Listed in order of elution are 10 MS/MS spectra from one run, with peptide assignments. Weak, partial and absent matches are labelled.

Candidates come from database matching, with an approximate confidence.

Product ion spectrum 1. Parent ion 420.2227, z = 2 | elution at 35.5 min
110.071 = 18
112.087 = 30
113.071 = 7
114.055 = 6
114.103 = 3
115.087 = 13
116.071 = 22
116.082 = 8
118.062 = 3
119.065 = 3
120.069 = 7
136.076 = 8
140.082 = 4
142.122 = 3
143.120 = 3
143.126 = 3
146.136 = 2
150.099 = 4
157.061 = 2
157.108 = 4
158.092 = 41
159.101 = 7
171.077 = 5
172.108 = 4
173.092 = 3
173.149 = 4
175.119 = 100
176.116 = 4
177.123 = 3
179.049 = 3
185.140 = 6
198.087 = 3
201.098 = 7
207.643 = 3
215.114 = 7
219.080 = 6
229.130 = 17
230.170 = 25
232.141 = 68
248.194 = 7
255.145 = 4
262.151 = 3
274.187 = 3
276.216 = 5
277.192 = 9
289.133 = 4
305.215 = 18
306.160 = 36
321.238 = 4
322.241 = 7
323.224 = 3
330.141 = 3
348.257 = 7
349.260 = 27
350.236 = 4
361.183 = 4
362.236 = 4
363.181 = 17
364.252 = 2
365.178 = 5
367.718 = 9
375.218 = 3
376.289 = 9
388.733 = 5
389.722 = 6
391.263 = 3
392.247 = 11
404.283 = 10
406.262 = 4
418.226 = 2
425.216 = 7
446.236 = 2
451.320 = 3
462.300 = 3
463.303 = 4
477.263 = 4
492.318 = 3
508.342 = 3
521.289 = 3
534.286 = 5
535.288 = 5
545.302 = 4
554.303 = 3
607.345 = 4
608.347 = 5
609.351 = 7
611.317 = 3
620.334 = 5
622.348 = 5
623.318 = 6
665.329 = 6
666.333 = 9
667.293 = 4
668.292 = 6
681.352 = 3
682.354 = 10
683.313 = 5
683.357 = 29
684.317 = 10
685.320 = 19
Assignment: unidentified
Precursor neutral mass: 838.431 Da

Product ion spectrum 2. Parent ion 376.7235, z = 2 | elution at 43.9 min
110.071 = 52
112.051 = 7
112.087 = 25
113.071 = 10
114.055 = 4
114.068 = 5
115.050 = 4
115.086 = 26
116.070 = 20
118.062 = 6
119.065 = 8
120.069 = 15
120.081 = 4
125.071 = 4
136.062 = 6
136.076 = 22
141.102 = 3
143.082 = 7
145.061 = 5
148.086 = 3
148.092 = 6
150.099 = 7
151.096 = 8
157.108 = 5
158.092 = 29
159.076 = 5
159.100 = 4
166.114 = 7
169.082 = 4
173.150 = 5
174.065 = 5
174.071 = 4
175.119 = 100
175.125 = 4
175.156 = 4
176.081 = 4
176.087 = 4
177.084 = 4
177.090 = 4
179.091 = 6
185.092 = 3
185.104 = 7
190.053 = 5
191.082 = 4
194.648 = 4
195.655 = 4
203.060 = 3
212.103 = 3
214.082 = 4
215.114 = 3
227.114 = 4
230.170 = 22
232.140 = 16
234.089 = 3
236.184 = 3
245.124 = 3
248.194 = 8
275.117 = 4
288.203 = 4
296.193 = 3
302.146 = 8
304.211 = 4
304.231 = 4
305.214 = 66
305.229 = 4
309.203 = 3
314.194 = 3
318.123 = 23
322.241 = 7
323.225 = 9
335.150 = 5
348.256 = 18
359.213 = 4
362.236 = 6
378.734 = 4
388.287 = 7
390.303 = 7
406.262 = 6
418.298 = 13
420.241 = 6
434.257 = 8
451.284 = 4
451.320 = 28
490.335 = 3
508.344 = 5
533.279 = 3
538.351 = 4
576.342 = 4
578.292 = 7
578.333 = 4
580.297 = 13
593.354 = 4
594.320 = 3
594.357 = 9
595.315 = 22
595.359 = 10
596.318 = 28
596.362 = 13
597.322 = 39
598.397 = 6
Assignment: unidentified
Precursor neutral mass: 751.432 Da

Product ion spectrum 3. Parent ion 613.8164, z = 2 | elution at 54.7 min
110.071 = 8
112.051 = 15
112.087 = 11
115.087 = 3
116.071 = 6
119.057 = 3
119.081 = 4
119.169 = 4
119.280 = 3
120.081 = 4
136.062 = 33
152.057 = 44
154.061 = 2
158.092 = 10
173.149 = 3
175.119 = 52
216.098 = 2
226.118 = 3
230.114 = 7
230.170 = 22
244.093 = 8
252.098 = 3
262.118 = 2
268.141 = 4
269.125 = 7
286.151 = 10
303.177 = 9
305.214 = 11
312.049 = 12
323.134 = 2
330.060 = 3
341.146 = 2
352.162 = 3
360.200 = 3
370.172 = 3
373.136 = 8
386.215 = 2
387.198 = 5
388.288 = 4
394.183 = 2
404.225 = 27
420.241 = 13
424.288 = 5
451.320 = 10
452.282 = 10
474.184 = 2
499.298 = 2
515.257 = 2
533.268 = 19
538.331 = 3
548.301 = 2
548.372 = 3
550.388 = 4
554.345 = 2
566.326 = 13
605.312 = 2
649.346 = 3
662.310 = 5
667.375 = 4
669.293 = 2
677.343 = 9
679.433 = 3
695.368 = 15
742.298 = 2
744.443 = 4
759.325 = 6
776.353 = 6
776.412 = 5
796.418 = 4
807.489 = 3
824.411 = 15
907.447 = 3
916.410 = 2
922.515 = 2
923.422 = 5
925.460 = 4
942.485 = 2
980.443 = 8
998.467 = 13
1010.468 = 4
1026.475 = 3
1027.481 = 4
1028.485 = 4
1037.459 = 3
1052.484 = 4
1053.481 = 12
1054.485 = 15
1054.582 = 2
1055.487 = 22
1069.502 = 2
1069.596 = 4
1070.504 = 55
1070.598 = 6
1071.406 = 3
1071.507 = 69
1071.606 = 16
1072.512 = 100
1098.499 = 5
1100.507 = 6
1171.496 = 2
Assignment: unassigned
Precursor neutral mass: 1225.618 Da
A peptide near this m/z would explain some peaks: (+304.21)-FNEETQR, 2+, precursor 614.32. Ions: 175.12 (y1), 303.18 (y2), 404.23 (y3), 533.27 (y4), 566.33 (b2), 662.31 (y5), 695.37 (b3), 776.35 (y6), 824.41 (b4), 925.46 (b5)

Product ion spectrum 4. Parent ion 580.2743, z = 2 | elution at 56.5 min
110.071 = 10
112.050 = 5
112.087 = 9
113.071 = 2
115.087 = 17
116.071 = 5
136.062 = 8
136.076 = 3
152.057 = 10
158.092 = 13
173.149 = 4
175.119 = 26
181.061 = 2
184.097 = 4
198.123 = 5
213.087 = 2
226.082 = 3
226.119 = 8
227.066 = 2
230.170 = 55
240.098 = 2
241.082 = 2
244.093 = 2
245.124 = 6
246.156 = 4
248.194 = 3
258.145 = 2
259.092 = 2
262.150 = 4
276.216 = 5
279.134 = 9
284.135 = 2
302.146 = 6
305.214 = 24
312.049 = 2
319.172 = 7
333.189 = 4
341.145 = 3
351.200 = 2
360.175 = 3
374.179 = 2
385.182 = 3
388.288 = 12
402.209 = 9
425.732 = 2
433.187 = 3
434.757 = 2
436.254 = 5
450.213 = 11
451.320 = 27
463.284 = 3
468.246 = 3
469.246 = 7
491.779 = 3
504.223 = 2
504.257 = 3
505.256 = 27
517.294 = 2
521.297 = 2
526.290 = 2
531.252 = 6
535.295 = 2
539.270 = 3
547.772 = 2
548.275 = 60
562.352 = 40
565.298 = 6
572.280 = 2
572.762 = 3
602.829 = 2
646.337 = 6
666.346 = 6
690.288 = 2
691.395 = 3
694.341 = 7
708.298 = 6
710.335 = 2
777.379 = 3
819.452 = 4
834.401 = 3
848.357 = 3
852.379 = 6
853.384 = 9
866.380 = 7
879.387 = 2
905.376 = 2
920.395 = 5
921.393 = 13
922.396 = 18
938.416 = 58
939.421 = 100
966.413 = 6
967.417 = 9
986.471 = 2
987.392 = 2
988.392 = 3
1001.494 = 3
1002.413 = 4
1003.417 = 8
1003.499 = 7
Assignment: (+304.21)-M(+15.99)EEMGSR
Estimated confidence: 90%
From protein: Apolipoprotein E (APOE, P02649) | Precursor neutral mass: 1158.534 Da
Matched peaks: 112.09 (imm R-NH3), 158.09 (y1-NH3), 175.12 (y1), 245.12 (y2-NH3), 262.15 (y2), 302.15 (y3-NH3), 305.21 (tag ion), 319.17 (y3), 433.19 (y4-NH3), 450.21 (y4), 517.29 (b2-CH4SO), 548.28 (p-CH4SO++), 646.34 (b3-CH4SO), 690.29 (y6-H2O), 708.30 (y6), 710.34 (b3), 777.38 (b4-CH4SO), 834.40 (b5-CH4SO), 967.42 (b6-H2O)

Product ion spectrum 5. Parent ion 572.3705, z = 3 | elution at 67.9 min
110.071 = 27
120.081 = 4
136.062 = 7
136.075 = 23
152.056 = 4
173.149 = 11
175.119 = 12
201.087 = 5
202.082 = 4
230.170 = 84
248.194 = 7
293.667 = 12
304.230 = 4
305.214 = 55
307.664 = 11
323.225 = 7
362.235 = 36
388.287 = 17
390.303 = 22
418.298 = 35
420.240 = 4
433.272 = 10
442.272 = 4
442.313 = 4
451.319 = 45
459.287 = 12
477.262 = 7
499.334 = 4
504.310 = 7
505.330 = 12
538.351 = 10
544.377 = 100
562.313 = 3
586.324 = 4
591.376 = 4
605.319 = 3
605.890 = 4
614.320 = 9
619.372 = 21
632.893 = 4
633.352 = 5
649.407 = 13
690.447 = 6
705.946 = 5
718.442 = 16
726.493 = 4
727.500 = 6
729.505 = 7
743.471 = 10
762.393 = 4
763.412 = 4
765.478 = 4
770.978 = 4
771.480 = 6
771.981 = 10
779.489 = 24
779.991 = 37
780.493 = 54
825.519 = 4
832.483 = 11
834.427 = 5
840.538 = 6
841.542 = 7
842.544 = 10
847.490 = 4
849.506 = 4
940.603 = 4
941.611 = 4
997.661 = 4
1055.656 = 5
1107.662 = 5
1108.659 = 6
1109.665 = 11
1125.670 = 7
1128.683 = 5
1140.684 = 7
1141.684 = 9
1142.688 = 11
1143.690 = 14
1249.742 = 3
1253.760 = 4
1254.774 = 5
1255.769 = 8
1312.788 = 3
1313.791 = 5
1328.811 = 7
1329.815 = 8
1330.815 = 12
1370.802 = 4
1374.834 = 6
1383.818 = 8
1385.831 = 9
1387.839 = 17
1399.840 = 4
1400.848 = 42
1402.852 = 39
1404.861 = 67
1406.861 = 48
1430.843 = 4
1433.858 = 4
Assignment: unknown
Precursor neutral mass: 1714.090 Da

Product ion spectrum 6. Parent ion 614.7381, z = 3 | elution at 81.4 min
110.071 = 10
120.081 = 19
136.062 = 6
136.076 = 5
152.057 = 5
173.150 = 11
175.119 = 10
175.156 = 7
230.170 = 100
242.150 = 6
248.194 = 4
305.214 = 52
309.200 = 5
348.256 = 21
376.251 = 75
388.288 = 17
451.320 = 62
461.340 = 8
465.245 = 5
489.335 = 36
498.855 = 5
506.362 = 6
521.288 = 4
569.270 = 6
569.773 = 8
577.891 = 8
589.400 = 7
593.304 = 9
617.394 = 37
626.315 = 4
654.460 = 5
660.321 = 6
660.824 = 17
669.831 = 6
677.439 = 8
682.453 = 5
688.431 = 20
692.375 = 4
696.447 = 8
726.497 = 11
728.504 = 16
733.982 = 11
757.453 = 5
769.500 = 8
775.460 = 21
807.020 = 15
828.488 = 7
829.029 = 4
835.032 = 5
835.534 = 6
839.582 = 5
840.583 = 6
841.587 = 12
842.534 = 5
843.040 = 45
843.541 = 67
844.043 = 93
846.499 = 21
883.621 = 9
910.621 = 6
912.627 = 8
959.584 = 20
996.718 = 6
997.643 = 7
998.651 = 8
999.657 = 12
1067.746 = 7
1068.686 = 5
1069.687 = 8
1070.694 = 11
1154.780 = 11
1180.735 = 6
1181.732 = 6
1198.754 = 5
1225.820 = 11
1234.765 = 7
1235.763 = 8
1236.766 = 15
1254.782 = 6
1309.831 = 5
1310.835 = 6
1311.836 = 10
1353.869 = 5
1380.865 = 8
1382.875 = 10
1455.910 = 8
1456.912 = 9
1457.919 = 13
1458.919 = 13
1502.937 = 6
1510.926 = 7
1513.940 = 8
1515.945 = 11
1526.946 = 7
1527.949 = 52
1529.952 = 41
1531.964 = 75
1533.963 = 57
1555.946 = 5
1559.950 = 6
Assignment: not identified
Precursor neutral mass: 1841.192 Da

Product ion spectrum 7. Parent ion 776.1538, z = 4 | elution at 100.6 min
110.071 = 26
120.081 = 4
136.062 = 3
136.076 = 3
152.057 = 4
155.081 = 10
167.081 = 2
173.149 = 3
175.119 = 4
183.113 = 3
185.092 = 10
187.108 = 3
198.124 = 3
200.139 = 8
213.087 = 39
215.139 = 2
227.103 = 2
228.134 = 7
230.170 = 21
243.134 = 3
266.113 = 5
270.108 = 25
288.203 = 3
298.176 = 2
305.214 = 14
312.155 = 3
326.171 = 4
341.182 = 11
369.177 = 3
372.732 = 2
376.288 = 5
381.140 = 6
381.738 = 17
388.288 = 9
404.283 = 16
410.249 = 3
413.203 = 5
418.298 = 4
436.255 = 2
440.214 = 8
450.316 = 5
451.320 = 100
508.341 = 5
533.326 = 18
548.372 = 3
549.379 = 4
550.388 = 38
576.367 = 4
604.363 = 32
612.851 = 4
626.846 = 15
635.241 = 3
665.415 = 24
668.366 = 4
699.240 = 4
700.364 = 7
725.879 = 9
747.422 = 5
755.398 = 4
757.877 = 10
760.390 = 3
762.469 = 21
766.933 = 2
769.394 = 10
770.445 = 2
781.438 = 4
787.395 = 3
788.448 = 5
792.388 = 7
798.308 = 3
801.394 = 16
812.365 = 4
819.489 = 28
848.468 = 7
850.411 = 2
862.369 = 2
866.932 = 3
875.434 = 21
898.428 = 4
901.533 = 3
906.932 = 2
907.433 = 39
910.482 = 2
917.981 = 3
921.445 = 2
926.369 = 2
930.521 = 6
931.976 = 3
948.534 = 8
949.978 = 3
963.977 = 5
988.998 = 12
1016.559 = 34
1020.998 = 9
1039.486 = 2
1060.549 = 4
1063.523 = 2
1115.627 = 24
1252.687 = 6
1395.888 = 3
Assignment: (+304.21)-VEAPSLDVHM(+15.99)DSPDINIEGPDVK(+304.21)
Estimated confidence: 99%
From protein: Neuroblast differentiation-associated protein AHNAK (AHNAK, Q09666) | Precursor neutral mass: 3100.586 Da
Matched peaks: 110.07 (imm H), 155.08 (int GP), 167.08 (int PS-H2O), 185.09 (int PS), 200.14 (int IN-CO), 213.09 (int PD), 215.14 (int IE-CO), 228.13 (int IN), 243.13 (int IE), 270.11 (int GPD), 298.18 (int PSL), 305.21 (tag ion), 312.16 (int PDV), 326.17 (int PDI), 369.18 (int GPDV), 372.73 (y4-H2O++), 376.29 (a1), 381.74 (y4++), 404.28 (b1), 410.25 (y5++), 413.20 (int PSLD), 440.21 (int PDIN), 451.32 (y1), 533.33 (b2), 550.39 (y2), 576.37 (a3), 604.36 (b3), 626.85 (b9++), 665.42 (y3), 700.36 (b10++), 757.88 (b11++), 762.47 (y4), 788.45 (b5), 792.39 (b12-H2O++), 801.39 (b12++), 819.49 (y5), 898.43 (b14-H2O++), 901.53 (b6), 907.43 (b14++), 930.52 (y6-H2O), 948.53 (y6), 963.98 (b15++), 1016.56 (b7), 1021.00 (b16++), 1115.63 (b8), 1252.69 (b9)

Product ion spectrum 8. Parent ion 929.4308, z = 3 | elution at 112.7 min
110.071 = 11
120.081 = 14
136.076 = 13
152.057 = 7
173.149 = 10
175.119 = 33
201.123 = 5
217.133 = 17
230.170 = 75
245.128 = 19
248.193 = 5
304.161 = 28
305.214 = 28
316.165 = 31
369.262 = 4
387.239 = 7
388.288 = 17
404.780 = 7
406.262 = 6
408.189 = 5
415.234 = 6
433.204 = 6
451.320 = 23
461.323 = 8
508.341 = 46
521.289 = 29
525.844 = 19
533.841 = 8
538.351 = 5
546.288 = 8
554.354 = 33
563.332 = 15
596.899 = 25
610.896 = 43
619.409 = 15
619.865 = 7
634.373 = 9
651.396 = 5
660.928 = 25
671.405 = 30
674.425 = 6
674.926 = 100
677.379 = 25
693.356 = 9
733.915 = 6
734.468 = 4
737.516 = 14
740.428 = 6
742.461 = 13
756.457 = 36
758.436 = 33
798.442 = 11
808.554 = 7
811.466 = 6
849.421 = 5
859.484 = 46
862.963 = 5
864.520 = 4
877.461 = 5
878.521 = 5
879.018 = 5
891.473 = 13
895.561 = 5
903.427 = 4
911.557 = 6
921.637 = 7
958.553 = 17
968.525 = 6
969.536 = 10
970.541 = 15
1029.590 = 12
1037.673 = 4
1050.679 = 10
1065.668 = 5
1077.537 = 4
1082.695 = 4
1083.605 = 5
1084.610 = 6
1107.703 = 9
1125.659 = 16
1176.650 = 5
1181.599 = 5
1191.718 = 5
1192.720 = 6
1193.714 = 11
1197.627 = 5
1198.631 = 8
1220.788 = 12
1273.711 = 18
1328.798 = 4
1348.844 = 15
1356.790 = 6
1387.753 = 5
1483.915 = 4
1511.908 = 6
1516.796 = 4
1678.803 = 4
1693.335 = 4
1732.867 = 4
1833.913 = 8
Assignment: none found
Precursor neutral mass: 2785.271 Da
A peptide near this m/z would explain some peaks: (+304.21)-K(+304.21)ALEGLQYPFAVTSYGK(+304.21), 3+, precursor 928.88. Ions: 451.32 (y1), 508.34 (y2), 671.41 (y3), 758.44 (y4), 808.55 (b2), 859.48 (y5), 921.64 (b3), 958.55 (y6), 1029.59 (y7), 1050.68 (b4), 1107.70 (b5), 1220.79 (b6), 1273.71 (y9), 1348.84 (b7), 1511.91 (b8)

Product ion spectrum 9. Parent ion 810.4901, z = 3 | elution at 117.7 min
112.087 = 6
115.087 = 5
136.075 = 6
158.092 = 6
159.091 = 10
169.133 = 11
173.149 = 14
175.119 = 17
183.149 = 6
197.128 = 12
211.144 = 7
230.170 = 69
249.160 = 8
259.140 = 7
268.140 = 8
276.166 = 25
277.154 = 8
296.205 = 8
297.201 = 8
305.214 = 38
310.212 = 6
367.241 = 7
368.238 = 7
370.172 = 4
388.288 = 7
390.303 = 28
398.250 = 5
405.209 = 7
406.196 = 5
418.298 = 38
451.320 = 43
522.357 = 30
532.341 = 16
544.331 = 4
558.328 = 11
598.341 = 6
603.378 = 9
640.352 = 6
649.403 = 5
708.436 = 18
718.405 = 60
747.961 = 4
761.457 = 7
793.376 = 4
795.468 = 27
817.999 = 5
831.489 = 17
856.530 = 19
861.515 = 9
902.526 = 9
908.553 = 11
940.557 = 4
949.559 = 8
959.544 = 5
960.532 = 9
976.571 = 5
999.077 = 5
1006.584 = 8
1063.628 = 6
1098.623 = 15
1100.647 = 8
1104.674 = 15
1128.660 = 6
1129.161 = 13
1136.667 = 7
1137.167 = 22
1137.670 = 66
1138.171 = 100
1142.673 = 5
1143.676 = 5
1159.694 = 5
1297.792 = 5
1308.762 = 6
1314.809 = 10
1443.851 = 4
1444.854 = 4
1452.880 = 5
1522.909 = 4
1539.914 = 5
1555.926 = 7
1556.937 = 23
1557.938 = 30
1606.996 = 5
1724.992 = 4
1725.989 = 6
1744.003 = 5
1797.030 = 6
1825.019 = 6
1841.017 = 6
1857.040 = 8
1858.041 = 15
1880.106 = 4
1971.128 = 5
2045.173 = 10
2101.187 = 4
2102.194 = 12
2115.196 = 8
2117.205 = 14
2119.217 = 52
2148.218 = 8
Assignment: (+304.21)-INADIAGRPLPVISWAK(+304.21)
Estimated confidence: 99%
From protein: Titin (TTN, Q8WZ42) | Precursor neutral mass: 2428.448 Da
Matched peaks: 112.09 (imm R-NH3), 159.09 (imm W), 305.21 (tag ion), 310.21 (int LPV), 390.30 (a1), 398.25 (int IAGR), 418.30 (b1), 451.32 (y1), 522.36 (y2), 532.34 (b2), 544.33 (y7-NH3++), 558.33 (b8++), 598.34 (b9-NH3++), 603.38 (b3), 708.44 (y3), 718.41 (b4), 761.46 (b12++), 795.47 (y4), 818.00 (b13++), 831.49 (b5), 856.53 (y13++), 861.52 (b14++), 902.53 (b6), 908.55 (y5), 940.56 (y15-H2O++), 949.56 (y15++), 959.54 (b7), 1006.58 (y16++), 1098.62 (b8-NH3), 1104.67 (y7), 1297.79 (y9-NH3), 1308.76 (b10-NH3), 1314.81 (y9), 1880.11 (y15-H2O)

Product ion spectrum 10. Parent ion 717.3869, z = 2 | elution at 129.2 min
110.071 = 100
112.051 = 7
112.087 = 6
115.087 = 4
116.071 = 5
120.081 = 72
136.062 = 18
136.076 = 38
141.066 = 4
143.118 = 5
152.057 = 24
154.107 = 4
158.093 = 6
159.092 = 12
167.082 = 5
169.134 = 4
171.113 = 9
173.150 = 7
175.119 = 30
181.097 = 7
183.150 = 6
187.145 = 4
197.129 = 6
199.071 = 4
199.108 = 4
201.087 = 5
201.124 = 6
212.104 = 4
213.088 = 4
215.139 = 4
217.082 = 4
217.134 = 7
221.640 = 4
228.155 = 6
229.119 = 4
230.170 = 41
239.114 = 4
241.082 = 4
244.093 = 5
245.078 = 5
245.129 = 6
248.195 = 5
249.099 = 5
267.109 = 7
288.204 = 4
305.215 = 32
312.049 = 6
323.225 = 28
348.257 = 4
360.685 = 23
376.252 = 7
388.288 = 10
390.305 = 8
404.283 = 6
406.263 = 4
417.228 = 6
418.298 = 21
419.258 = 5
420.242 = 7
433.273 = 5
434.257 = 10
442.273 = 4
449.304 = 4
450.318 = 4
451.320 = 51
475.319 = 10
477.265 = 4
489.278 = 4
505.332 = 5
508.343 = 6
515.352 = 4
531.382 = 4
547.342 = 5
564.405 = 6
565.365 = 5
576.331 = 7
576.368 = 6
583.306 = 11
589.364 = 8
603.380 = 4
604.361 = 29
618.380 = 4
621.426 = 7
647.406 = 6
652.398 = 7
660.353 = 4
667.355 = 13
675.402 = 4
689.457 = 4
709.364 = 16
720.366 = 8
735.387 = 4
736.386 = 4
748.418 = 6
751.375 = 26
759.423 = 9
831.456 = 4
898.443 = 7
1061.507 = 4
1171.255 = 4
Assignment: not identified
Precursor neutral mass: 1432.759 Da

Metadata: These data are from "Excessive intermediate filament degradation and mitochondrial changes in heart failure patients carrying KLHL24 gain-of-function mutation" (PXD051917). Organism(s): Homo sapiens. Proteolysis: trypsin. Instrument: Orbitrap Exploris 480 (fragmentation by HCD).